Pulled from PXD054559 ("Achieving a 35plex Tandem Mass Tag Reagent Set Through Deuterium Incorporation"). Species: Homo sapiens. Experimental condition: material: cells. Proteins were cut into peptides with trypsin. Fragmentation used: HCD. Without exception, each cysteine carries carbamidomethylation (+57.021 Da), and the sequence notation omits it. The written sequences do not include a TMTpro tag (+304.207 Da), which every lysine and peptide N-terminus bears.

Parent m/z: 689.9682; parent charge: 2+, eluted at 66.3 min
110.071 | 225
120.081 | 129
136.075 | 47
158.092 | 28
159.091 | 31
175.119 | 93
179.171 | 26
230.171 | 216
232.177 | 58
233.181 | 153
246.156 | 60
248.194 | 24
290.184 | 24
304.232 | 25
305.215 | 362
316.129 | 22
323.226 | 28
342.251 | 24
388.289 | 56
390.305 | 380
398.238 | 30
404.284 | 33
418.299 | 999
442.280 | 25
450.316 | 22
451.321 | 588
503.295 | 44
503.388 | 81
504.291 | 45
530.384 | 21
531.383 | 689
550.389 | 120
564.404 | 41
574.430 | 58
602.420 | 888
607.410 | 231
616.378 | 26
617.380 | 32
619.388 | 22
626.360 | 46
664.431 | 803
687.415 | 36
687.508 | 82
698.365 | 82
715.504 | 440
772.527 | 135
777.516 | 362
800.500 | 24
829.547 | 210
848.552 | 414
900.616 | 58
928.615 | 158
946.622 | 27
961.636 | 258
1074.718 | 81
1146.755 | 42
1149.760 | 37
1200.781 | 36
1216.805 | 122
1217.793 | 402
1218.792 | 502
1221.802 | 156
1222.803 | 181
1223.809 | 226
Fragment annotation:
* 451.321 = y1 +K
* 550.389 = y2 +V
* 607.410 = y3 +G
* 664.431 = y4 +G
* 777.516 = y5 +I
* 848.552 = y6 +A
* 961.636 = y7 +I
* 418.299 = b1 +L
* 531.383 = b2 +I
* 602.420 = b3 +A
* 715.504 = b4 +I
* 772.527 = b5 +G
* 829.547 = b6 +G
* 928.615 = b7 +V
* 390.305 = a1
* 503.388 = a2
* 574.430 = a3
* 687.508 = a4
* 900.616 = a7
* 305.215 = tag ion
Peptide matches:
- LIAIGGVK (0.99)
Molecular formula: C52[13C]14H117N11[15N]4O15
Precursor error: +1.0 ppm
Bond coverage: 7 of 7
Protein: PDZ domain-containing protein 8 (PDZD8, Q8NEN9)
Residues: 416-423
Protein's organism: Homo sapiens
Order not fixed by the main ion series: none